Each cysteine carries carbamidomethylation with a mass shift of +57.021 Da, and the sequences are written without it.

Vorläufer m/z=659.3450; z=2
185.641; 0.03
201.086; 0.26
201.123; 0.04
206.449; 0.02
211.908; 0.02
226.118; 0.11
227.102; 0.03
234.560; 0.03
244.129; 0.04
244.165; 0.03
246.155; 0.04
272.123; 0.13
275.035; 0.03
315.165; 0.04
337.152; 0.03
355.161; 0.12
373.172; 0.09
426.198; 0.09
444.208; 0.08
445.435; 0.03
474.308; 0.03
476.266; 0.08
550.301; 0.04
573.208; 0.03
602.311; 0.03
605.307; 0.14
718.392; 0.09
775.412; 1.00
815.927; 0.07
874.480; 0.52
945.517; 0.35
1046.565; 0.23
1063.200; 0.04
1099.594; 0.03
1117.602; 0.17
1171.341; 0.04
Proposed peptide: AEATAVGIEMVAR
How sure: 99%
Modifications: none; Elemental formula: C55H96N16O19S; Theoretical neutral mass: 1316.6758 Da; Mass error: -0.3 ppm; Explained intensity: 84%; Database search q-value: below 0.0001; From protein: Prohibitin-like protein (CTHT_0041710, G0SAB8); Protein's organism: Chaetomium thermophilum; Residues the ladder does not order: A1-E2, M10-V11, A12-R13
Fragment matches: b2 at 201.086 | a3 at 244.129 | y2 at 246.155 | b3 at 272.123 | b4-H2O at 355.161 | b4 at 373.172 | b5-H2O at 426.198 | b5 at 444.208 | y4 at 476.266 | y11-H2O++ at 550.301 | y5 at 605.307 | y6 at 718.392 | y7 at 775.412 | y8 at 874.480 | y9 at 945.517 | y10 at 1046.565 | y11-H2O at 1099.594 | y11 at 1117.602

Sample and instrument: Biological source: Thermochaetoides thermophila. Experimental condition: material: purified mitochondrial complex I. enzyme=trypsin. Instrument used: Orbitrap Fusion Lumos. Fragmentation used: HCD.